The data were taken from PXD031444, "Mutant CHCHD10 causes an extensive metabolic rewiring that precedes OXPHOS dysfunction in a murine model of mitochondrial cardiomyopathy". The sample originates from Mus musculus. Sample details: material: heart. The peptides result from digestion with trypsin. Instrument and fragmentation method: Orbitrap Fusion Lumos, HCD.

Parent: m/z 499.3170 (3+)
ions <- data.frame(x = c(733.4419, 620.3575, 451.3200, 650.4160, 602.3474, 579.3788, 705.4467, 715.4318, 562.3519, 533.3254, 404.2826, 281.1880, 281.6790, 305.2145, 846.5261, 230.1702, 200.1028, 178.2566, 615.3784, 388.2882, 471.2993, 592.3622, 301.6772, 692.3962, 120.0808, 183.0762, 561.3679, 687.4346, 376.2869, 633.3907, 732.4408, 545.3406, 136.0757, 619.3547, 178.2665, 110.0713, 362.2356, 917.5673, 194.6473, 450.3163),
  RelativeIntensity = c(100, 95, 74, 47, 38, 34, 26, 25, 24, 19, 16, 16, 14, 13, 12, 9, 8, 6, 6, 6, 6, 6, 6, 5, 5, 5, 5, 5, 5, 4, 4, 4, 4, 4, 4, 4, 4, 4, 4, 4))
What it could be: {"(tmtpro)-VESLIAQK(tmtpro)": "99%"}
Explained intensity: 84%; Cleavages seen: 7 of 7; Taxon: Mus musculus; Observed mass: 1494.929 Da; Order not shown by the fragments: none
Fragment ions: 200.1028 -> int(AQ); 281.6790 -> y2-NH3^2; 305.2145 -> whole tag; 376.2869 -> a1; 404.2826 -> b1; 451.3200 -> y1; 533.3254 -> b2; 561.3679 -> y2-H2O; 562.3519 -> y2-NH3; 579.3788 -> y2; 592.3622 -> a3; 602.3474 -> b3-H2O; 620.3575 -> b3; 633.3907 -> y3-NH3; 650.4160 -> y3; 705.4467 -> a4; 715.4318 -> b4-H2O; 733.4419 -> b4; 846.5261 -> b5; 917.5673 -> b6